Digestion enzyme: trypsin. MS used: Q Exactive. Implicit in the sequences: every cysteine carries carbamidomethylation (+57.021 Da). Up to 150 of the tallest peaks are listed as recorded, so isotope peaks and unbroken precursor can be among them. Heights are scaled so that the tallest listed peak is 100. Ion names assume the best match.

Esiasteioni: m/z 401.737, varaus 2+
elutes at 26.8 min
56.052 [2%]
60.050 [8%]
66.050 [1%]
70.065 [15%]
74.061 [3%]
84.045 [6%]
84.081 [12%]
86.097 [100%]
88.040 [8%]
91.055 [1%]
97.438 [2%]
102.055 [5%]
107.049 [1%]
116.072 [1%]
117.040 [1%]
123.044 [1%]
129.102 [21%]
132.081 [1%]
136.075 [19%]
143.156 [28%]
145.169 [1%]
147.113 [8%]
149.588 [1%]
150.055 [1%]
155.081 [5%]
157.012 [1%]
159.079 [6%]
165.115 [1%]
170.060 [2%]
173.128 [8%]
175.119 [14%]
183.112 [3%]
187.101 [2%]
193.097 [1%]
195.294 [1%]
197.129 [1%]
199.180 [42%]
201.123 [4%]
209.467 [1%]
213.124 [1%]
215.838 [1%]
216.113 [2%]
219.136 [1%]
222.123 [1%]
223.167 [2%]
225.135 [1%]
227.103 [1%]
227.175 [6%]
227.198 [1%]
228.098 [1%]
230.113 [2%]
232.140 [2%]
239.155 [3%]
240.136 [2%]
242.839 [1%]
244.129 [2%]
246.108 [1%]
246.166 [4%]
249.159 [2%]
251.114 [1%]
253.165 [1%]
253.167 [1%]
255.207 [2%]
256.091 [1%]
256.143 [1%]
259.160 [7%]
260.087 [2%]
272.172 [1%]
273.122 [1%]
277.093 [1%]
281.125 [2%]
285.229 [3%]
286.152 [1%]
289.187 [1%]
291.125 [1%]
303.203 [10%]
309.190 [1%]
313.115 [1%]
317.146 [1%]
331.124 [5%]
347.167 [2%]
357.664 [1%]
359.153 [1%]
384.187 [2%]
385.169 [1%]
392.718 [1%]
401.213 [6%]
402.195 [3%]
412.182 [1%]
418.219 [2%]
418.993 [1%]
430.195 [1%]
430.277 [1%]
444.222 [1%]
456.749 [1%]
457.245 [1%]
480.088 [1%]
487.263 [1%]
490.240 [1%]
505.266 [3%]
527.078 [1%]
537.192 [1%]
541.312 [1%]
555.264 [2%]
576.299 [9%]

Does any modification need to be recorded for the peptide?
No, none.

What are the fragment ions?
84.081,imm K-NH3
86.097,imm L/I
88.040,imm D
129.102,y1-H2O
147.113,y1
199.180,a2
227.175,b2
244.129,y5-H2O++
260.087,int. SDG
303.203,y3
331.124,int. ASDG
505.266,y5
576.299,y6

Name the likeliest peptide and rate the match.
  LIASDGVK, 85%